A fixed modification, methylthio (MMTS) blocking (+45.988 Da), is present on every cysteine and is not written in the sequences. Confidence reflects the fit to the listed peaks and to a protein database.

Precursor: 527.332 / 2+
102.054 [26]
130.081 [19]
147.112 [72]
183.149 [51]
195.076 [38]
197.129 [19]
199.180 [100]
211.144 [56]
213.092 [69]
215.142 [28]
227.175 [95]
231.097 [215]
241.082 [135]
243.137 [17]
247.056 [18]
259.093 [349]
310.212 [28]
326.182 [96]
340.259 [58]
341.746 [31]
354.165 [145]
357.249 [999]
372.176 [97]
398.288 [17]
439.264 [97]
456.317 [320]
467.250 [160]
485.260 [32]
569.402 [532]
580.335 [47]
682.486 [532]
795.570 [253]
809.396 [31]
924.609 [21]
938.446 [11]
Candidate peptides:
1. EEIILVPLK - tentative, 50%
2. EEIILVPIK - tentative, 50%
The sequence fits with Ile and with Leu.
Fragment matches for the leading candidate: 102.054 a1; 147.112 y1; 183.149 internal PL-CO; 197.129 internal VP; 199.180 internal II-CO; 211.144 internal PL; 227.175 internal II; 231.097 a2; 241.082 b2-H2O; 259.093 b2; 310.212 internal LVP; 340.259 internal IIL; 341.746 y6²⁺; 354.165 b3-H2O; 357.249 y3; 372.176 b3; 398.288 y7²⁺; 456.317 y4; 467.250 b4-H2O; 485.260 b4; 569.402 y5; 580.335 b5-H2O; 682.486 y6; 795.570 y7; 924.609 y8

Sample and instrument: Species of origin: Paramecium triaurelia. Sample conditions: strain: 51; material: whole cells; time: about 1.5 h before onset of autogamy; extract: anti-FLAG immunoprecipitation. enzyme=trypsin. Acquired on LTQ Orbitrap Elite.